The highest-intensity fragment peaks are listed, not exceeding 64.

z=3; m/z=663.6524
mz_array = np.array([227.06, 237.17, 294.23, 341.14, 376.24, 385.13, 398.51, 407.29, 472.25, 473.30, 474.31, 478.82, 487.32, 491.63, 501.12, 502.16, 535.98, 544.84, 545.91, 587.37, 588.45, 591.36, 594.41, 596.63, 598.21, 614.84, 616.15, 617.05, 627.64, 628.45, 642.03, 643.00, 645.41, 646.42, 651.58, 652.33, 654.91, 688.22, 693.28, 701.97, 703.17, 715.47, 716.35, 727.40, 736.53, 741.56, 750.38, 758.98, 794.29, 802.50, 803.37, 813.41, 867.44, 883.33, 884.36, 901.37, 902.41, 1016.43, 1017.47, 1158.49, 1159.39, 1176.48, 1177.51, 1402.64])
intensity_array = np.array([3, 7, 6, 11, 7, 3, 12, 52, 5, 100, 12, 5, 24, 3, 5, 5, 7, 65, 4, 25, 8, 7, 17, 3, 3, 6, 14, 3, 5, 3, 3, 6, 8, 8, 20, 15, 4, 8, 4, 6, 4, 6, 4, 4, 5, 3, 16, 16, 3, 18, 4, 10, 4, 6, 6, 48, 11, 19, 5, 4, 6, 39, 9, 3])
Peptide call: IAAESSENVDC[Carbamidomethyl]PENPK[TMT6plex]
Confidence: 0.99
Elemental formula: C79[13C]4H134N21[15N]O32S; Monoisotopic mass: 1987.9360 Da; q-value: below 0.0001; Taxon: Homo sapiens; Measured neutral mass: 1987.935 Da; Stretches of unproven order: I1-A3, S6-E7, P12-E13
Assignments:
376.24 → y1
473.30 → y2
587.37 → y3
294.23 → y3²⁺
813.41 → y5
407.29 → y5²⁺
487.32 → y6²⁺
544.84 → y7²⁺
594.41 → y8²⁺
651.58 → y9²⁺
867.44 → y13²⁺
385.13 → b4
472.25 → b5
688.22 → b7
901.37 → b9
1016.43 → b10
1176.48 → b11
1402.64 → b13
701.97 → b13²⁺
758.98 → b14²⁺
884.36 → b9-NH3
1158.49 → b11-H2O
1159.39 → b11-NH3
802.50 → b8 or y12²⁺
474.31 → y2 iso1
588.45 → y3 iso1
902.41 → b9 iso1
1017.47 → b10 iso1
1177.51 → b11 iso1

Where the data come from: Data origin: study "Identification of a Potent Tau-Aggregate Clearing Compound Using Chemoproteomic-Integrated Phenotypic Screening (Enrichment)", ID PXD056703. Species of origin: Homo sapiens. Conditions of this sample: strain: SH-SY5Y; material: cell lysate; extract: streptavidin enrichment of probe-labelled proteins. Digested with trypsin. Instrument = Orbitrap Fusion Lumos; fragmentation = CID. Low-resolution MS/MS; allow 0.5 m/z on fragment masses.